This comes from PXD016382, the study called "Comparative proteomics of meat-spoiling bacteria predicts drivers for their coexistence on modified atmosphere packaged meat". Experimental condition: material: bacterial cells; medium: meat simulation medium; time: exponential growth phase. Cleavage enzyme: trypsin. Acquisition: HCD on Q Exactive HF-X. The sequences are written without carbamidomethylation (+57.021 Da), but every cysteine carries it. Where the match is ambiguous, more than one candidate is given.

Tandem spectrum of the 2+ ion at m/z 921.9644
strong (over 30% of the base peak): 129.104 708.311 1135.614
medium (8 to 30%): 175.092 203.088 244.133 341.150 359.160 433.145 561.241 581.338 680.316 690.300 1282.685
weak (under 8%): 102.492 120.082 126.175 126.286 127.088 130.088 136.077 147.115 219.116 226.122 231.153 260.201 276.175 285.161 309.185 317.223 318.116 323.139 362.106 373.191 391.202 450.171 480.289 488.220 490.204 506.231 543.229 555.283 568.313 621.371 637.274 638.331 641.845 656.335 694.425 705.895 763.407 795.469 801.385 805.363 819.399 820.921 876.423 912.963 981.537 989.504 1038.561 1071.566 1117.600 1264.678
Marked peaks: 1135.614 y11, 708.311 b6, 129.104 y1-H2O, 1282.685 y12, 561.241 b5, 690.300 b6-H2O, 433.145 b4, 244.133 int DK, 359.160 int DDK, 203.088 b2, 341.150 int PGGE, 175.092 a2, 680.316 a6, 581.338 y5, 1038.561 y10, 317.223 y3, 480.289 y4, 318.116 b3, 147.115 y1, 506.231 int DDKF, 543.229 b5-H2O, 763.407 y14++, 795.469 y7, 705.895 y13++, 1117.600 y11-H2O, 912.963 p-H2O++, 391.202 int DKF, 120.082 immonium F, 981.537 y9, 362.106 int MDD, 568.313 y11++, 260.201 y2, 490.204 int MDDK, 130.088 y1-NH3, 694.425 y6, 136.077 immonium Y, 820.921 y15++, 641.845 y12++, 805.363 b7, 555.283 int PGGETL, 1264.678 y12-H2O, 276.175 int KF
Top hit: AMDDKFPGGETLTYGLK
Estimated confidence: 0.99
Other candidates: none found
Modified residues: none; Elemental formula: C82H127N19O27S; Monoisotopic mass: 1841.8870 Da; Precursor mass error: +14.8 ppm; Intensity explained: 89%; Species: Carnobacterium maltaromaticum; Precursor neutral mass: 1841.914 Da